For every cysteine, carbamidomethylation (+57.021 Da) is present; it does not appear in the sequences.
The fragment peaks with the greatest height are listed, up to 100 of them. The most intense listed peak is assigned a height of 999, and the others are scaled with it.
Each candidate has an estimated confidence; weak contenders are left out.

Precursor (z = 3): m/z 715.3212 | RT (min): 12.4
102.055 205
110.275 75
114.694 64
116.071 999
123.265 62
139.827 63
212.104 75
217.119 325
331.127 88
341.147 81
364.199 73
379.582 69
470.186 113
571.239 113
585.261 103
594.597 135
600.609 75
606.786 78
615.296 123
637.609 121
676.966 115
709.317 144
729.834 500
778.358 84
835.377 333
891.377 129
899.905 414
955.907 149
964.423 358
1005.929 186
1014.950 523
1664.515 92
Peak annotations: 116.071 (y1) | 217.119 (y2) | 331.127 (b3) | 615.296 (b10²⁺) | 729.834 (b13²⁺) | 778.358 (b14²⁺) | 835.377 (b15²⁺) | 899.905 (b16²⁺) | 964.423 (b17²⁺) | 1014.950 (b18²⁺) | 571.239 (y5-H2O) | 606.786 (b10-NH3²⁺) | 955.907 (b17-NH3²⁺) | 709.317 (precursor-H2O³⁺) | 212.104 (PN internal) | 341.147 (PNE internal) | 470.186 (PNEE internal) | 102.055 (imm. E)
Possible peptides:
  SQDNRKKEQDGGDPNEETP	very likely
Modifications: none
Molecular formula: C84H134N28O38
Calculated mass: 2142.9414 Da
Share of listed intensity explained: 78%
Cleavages seen: 8 of 18
Taxon: Homo sapiens
Peptide ends: one end was not made by the enzyme

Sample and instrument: Species sampled: Homo sapiens. Sarkosyl-insoluble filaments, HFIP disassembly, urea, reduction/alkylation, chymotrypsin digestion, STAGE-tip fractionation (5-60% MeCN), nanoLC C18, Q Exactive Plus, DDA top15. Recorded for this sample: material: prefrontal cortex, sarkosyl-insoluble filament extract; clinical group: FTLD-TDP type C; extract: sarkosyl-insoluble, chymotrypsin digest; fraction: 5. Proteins were cut into peptides with chymotrypsin. Instrument: Q Exactive Plus; fragmentation: HCD.